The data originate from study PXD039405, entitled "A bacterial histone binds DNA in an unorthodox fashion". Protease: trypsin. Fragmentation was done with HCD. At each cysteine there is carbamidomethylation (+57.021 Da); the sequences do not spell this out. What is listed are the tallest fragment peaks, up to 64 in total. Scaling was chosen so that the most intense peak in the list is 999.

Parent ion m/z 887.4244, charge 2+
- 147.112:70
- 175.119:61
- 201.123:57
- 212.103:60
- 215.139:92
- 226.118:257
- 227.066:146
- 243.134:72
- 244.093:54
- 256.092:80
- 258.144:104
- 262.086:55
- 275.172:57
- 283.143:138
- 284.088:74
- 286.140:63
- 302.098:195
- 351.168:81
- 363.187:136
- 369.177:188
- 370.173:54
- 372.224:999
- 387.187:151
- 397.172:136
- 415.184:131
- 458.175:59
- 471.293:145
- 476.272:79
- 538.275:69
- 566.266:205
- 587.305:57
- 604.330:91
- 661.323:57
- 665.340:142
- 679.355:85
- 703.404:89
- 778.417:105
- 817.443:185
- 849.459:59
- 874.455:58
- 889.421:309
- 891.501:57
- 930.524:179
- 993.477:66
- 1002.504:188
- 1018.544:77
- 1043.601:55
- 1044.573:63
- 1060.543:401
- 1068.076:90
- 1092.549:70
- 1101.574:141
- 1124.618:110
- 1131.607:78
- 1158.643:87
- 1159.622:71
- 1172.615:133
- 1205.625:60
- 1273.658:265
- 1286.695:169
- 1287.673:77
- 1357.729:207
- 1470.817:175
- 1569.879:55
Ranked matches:
- YFM[Oxidation]NADGDFLLVPQK 90%
Modified residues: oxidation on M3
Elemental formula: C82H120N18O24S
Theoretical neutral mass: 1772.8444 Da
Precursor error: -5.7 ppm
Matched intensity: 21%
Bonds covered: 6 of 14
From protein: Homogentisate 1,2-dioxygenase (B9G79_03425, A0A1Z3N5K5)
Location: 152-166
Taxon: Bdellovibrio bacteriovorus
Order not shown by the fragments: Y1-M3, N4-A5, D6-L11
Marked peaks:
147.112,y1
275.172,y2
372.224,y3
471.293,y4
1131.607,y10
458.175,b3
258.144,y2-17
283.143,a2
244.093,int(ADG)
Likely also present: EDGLIVTNNHVIAGADIINVQLSEK (3+), giving b3 302.098, y3 363.187, b4 415.184, y4 476.272, y5 604.330, y6 703.404, y7 817.443, y8 930.524, y10 1158.643, y12 1286.695, y13 1357.729, y14 1470.817, y15 1569.879